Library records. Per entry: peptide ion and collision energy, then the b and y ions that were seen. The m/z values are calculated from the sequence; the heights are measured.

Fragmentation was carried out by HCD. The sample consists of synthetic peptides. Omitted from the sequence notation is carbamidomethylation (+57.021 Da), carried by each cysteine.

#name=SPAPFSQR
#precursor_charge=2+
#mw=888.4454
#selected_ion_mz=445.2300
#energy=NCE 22
175.119;1 y1
185.092;28 b2
256.129;42 b3
317.669;29 y5++
353.182;30 b4
390.210;3 y3
401.714;23 y7++
537.278;8 y4
634.331;100 y5
705.368;31 y6

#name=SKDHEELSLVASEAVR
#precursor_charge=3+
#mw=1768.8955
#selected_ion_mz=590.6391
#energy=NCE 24
175.119;3 y1
274.187;3 y2
281.153;2 y5++
316.672;5 y6++
345.224;8 y3
363.656;1 b6++
366.206;8 y7++
420.198;8 b7++
422.748;2 y8++
463.714;16 b8++
474.267;12 y4
520.256;63 b9++
561.299;58 y5
569.791;55 b10++
605.309;23 b11++
632.336;100 y6
648.825;5 b12++
713.346;2 b13++
726.305;2 b6
731.405;38 y7
748.865;2 b14++
839.389;5 b7
844.489;5 y8
926.421;11 b8
931.521;4 y9
1039.505;18 b9
1138.574;4 b10
1209.611;1 b11

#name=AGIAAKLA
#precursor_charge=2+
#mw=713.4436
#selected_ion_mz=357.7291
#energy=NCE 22
129.066;8 b2
203.139;2 y2
242.150;19 b3
293.700;34 y6++
313.187;7 b4
322.211;3 y7++
331.234;8 y3
402.271;27 y4
473.308;100 y5
512.319;2 b6
586.392;12 y6
625.403;6 b7
643.414;20 y7

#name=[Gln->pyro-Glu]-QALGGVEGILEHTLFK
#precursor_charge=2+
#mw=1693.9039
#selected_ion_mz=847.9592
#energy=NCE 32
147.113;38 y1
294.181;37 y2
296.160;23 b3
353.182;47 b4
407.265;27 y3
410.203;100 b5
508.313;19 y4
509.272;33 b6
593.827;15 y10++
638.314;18 b7
645.372;36 y5
695.336;21 b8
700.383;21 y13++
774.414;27 y6
887.499;49 y7
1057.604;63 y9
1186.647;78 y10
1285.715;11 y11
1399.758;16 y13

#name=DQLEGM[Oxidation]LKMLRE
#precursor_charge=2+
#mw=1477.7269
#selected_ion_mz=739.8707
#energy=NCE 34
148.060;15 y1
244.093;100 b2
304.162;9 y2
357.177;17 b3
417.246;8 y3
468.754;2 y7++
497.265;9 y8++
543.241;3 b5
548.286;27 y4
561.786;6 y9++
618.328;12 y10++
666.344;3 b11++
676.381;18 y5
682.357;4 y11++
789.465;16 y6
936.501;4 y7
993.522;17 y8
1122.565;14 y9
1235.649;6 y10

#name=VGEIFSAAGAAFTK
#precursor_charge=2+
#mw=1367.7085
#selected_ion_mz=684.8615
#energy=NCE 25
147.113;3 y1
157.097;11 b2
248.160;7 y2
286.140;56 b3
395.229;7 y3
399.224;25 b4
466.266;7 y4
485.753;2 y10++
537.303;4 y5
542.295;3 y11++
546.292;12 b5
594.325;26 y6
606.817;1 y12++
633.324;4 b6
635.327;1 y13++
665.362;32 y7
704.361;4 b7
736.399;28 y8
775.398;4 b8
823.431;72 y9
903.457;2 b10
970.499;100 y10
974.494;2 b11
1083.583;19 y11
1212.626;2 y12
1269.647;8 y13

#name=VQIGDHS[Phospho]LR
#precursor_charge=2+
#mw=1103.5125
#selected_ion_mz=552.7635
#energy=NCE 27
175.119;11 y1
228.134;100 b2
288.203;15 y2
341.218;9 b3
354.147;3 y5++
439.200;37 y7++
455.201;5 y3
503.229;18 y8++
513.267;8 b5
592.260;9 y4
707.287;4 y5
764.309;47 y6
877.393;64 y7

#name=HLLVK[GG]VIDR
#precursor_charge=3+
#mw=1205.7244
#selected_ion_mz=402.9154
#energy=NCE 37
175.119;100 y1
251.150;90 b2
290.146;28 y2
364.234;46 b3
403.230;98 y3
463.303;34 b4
502.298;88 y4
705.441;2 b5
744.436;6 y5

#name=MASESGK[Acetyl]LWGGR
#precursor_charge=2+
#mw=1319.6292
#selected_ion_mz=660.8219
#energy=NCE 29
175.119;7 y1
203.085;44 b2
232.140;11 y2
289.162;58 y3
290.117;22 b3
408.230;1 y7++
419.159;6 b4
451.746;7 y8++
475.241;64 y4
506.192;3 b5
516.267;1 y9++
559.783;11 y10++
588.325;49 y5
595.302;4 y11++
733.319;5 b7
758.431;17 y6
815.452;60 y7
846.403;3 b8
902.484;100 y8
1031.527;35 y9
1118.559;89 y10
1189.596;24 y11

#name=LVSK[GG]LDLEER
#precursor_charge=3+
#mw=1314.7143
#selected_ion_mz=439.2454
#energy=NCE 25
175.119;5 y1
213.160;27 b2
271.668;1 b4++
273.648;4 y4++
300.192;1 b3
304.162;16 y2
385.724;2 b6++
433.204;28 y3
508.772;10 y7++
542.330;3 b4
546.288;27 y4
552.288;100 y8++
601.822;21 y9++
655.414;2 b5
661.315;48 y5
770.441;5 b6
774.399;55 y6
1016.537;1 y7

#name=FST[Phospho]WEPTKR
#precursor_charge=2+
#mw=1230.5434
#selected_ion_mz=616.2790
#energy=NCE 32
175.119;34 y1
235.108;12 b2
303.214;4 y2
404.262;4 y3
408.722;8 y6++
416.122;10 b3
501.314;100 y4
630.357;63 y5
816.436;69 y6
1084.482;3 y8

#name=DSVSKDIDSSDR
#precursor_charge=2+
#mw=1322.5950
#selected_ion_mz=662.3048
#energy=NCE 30
175.119;2 y1
203.066;24 b2
302.135;19 b3
389.167;10 b4
464.210;3 y4
468.225;5 y8++
511.741;37 y9++
561.275;22 y10++
579.237;4 y5
604.791;16 y11++
692.321;3 y6
807.348;3 y7
935.443;38 y8
1022.475;100 y9
1121.543;8 y10

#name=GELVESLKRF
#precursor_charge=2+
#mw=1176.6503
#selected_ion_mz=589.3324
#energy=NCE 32
166.086;9 y1
187.071;44 b2
300.155;66 b3
322.187;9 y2
325.703;3 y5++
390.224;9 y6++
399.224;7 b4
439.758;26 y7++
450.282;11 y3
496.300;33 y8++
506.793;5 b9++
528.266;1 b5
560.822;3 y9++
563.366;10 y4
650.398;51 y5
779.441;100 y6
878.509;50 y7
991.594;14 y8